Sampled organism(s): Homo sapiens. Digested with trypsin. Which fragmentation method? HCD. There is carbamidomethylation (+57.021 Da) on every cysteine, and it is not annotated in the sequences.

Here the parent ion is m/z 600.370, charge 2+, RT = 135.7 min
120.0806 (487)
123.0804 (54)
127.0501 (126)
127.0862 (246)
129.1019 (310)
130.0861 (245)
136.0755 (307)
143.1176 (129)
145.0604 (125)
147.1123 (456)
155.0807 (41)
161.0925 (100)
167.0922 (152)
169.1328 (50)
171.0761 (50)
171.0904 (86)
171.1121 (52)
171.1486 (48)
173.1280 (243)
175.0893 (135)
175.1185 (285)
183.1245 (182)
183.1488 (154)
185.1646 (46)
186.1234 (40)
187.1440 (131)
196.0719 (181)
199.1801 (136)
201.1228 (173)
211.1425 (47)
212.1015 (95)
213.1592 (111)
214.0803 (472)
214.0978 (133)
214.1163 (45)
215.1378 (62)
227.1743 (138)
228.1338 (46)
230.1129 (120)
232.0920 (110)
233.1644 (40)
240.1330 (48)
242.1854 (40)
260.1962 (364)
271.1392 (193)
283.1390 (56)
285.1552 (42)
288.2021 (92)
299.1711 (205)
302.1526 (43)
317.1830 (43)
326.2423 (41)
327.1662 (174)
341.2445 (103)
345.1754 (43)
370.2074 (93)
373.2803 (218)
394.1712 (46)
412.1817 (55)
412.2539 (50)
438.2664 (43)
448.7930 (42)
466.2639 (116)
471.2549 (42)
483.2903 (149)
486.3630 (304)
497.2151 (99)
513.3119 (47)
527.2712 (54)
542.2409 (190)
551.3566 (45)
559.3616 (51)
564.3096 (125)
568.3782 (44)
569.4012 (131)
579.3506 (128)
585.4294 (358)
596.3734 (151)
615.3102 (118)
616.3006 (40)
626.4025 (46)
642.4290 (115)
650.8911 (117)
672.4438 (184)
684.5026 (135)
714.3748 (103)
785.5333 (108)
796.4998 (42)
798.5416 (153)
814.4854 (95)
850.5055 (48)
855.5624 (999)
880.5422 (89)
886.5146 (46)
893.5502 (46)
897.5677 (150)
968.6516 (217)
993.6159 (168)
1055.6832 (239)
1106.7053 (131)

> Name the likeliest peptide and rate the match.
1. [Carbamyl]-TSLGNVVLLLK, very strong

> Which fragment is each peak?
855.5624 y8, 214.0803 b2-18, 147.1123 y1, 260.1962 y2, 585.4294 y5, 129.1019 y1-18, 486.3630 y4, 130.0861 y1-17, 1055.6832 y10, 373.2803 y3, 968.6516 y9, 271.1392 GNV internal, 327.1662 b3-18, 798.5416 y7, 684.5026 y6, 145.0604 b1, 615.3102 b6, 232.0920 b2, 714.3748 b7, 370.2074 GNVV internal, 317.1830 a3, 345.1754 b3, 285.1552 LGN internal, 326.2423 VLL internal, 242.1854 y2-18

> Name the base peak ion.
The signal at m/z 855.5624 is annotated y8: the last 8 residues (GNVVLLLK), charge 1+.

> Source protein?
Pre-mRNA-splicing factor ATP-dependent RNA helicase DHX16 (DHX16, O60231), residues 758 to 768.